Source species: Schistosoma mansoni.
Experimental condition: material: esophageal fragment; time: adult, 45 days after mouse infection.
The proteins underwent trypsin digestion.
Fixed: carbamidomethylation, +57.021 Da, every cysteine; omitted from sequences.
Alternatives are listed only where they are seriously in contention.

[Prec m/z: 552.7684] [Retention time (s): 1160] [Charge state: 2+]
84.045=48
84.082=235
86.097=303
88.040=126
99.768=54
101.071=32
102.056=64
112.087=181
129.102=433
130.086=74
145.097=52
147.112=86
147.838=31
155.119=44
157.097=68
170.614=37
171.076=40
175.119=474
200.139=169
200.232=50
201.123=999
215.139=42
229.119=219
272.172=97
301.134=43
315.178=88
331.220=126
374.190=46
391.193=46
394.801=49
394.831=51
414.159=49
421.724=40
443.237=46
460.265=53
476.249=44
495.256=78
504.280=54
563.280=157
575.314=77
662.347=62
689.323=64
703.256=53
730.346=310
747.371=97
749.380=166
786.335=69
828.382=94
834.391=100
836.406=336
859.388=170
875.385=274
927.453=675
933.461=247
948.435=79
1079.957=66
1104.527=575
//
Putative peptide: DIESAEERR
Assignment confidence: 0.98
PTMs: none
Monoisotopic mass: 1103.5207 Da
Share of listed intensity explained: 46%
Bond coverage: 6 of 8
Source protein: 26S proteasome regulatory subunit RPN3 (G4LV41)
Protein positions: 366-374
Measured neutral mass: 1103.522 Da
Stretches of unproven order: S4-E6
Peak identities: 84.05: E-H2O immonium, 86.10: L/I immonium, 88.04: a1+, 102.06: E immonium, 112.09: R-NH3 immonium, 175.12: y1+, 201.12: a2+, 229.12: b2+, 331.22: y2+, 374.19: y6++, 443.24: y3-NH3+, 460.27: y3+, 495.26: y8++, 730.35: y6-NH3+, 747.37: y6+, 859.39: y7-NH3+, 1104.53: prec+